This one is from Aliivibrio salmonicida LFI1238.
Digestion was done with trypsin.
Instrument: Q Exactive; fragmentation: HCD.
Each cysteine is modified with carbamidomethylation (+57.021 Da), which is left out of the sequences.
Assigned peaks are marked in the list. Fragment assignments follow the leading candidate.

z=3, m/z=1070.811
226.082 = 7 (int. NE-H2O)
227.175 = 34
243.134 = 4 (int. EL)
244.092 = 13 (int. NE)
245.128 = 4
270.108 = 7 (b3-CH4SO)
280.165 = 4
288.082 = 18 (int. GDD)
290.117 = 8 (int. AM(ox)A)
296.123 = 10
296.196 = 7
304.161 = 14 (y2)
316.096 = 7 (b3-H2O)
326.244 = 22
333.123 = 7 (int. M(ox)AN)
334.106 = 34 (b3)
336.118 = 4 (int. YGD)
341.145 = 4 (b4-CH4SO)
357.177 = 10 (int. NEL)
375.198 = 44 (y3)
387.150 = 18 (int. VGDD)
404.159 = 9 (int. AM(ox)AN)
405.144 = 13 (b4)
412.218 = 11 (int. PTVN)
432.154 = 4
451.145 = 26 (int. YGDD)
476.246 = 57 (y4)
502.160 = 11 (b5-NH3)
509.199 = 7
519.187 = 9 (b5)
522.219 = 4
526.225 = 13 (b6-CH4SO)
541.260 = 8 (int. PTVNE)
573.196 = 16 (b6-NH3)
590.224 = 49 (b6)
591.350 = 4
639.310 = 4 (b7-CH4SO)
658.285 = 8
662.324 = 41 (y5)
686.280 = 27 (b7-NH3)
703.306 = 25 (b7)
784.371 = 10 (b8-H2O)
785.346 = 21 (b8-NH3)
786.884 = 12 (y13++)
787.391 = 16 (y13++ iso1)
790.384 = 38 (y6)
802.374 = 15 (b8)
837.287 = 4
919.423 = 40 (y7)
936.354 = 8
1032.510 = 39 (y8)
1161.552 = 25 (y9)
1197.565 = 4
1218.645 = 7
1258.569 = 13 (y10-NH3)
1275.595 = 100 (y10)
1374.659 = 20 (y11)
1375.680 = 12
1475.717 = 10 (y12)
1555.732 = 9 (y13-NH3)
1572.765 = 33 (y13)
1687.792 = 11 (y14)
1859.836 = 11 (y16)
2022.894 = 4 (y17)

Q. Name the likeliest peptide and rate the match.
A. DAM(ox)ANALVGDDVYGDDPTVNELEQWTAER (prob. 0.99)

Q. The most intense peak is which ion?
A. m/z 1275.595 = y10; the last 10 residues (NELEQWTAER), charge 1+.

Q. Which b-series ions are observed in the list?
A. b3, b4, b5, b6, b7 and b8.